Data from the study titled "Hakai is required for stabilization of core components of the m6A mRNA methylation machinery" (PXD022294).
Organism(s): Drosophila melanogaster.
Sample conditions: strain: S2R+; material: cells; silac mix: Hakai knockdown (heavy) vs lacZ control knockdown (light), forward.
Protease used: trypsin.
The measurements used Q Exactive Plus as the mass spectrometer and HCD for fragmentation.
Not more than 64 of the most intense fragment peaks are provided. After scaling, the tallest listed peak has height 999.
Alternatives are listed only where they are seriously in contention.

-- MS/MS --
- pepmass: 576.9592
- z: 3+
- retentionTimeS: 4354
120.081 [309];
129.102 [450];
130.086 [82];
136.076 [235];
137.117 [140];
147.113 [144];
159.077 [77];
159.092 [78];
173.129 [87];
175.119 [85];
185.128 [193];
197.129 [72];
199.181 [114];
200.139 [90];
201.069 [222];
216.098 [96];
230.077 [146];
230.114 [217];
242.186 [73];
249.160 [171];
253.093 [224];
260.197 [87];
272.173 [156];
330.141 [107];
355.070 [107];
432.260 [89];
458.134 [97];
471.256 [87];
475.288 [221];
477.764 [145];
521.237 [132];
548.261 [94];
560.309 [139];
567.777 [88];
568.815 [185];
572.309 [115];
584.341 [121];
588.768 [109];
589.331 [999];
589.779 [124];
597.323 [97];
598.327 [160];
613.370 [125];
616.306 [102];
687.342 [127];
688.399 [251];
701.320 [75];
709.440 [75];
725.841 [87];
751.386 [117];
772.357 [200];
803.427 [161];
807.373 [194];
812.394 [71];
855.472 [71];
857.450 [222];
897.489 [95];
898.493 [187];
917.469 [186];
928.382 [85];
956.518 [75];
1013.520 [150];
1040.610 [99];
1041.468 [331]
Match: IKDNLC(nem)NDVNSQIK (99%)
Chemical formula: C72H121N21O26S; Calculated mass: 1727.8512 Da; Cleavages seen: 10 of 13; Protein's organism: Drosophila melanogaster; Measured neutral mass: 1727.856 Da
Annotation:
147.113 y1
260.197 y2
475.288 y4
589.331 y5
688.399 y6
803.427 y7
917.469 y8
242.186 b2
471.256 b4
584.341 b5
812.394 b6
1041.468 b8
521.237 b8 2+
129.102 y1-H2O
130.086 y1-NH3
572.309 y5-NH3
330.141 internal NSQ
458.134 internal C(nem)ND